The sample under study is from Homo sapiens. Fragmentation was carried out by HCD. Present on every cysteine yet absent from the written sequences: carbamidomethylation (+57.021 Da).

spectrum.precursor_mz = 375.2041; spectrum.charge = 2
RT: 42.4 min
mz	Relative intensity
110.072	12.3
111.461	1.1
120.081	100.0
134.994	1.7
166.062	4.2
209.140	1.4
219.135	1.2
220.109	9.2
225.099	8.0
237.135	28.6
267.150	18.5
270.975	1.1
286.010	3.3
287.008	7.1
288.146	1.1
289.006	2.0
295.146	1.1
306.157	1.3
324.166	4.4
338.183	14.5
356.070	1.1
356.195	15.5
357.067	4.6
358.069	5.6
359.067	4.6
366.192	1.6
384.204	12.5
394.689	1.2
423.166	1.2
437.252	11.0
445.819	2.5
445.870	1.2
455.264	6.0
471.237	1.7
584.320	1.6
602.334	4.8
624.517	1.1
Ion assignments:
219.135  y2
356.195  y3
455.264  y4
602.334  y5
295.146  b2
338.183  y3-H2O
437.252  y4-H2O
584.320  y5-H2O
267.150  a2
209.140  internal VH-CO
225.099  internal HS
237.135  internal VH
306.157  internal VHS-H2O
324.166  internal VHS
384.204  internal FVH
471.237  internal FVHS
110.072  imm(H)
120.081  imm(F)
Best candidate: FFVHSL
Match probability: 90%
PTMs: none; Molecular formula: C38H52N8O8; Monoisotopic mass: 748.3908 Da; From protein: Pseudouridylate synthase RPUSD4, mitochondrial (RPUSD4, Q96CM3); Organism: Homo sapiens; Measured neutral mass: 748.394 Da; Order taken from the database: S5-L6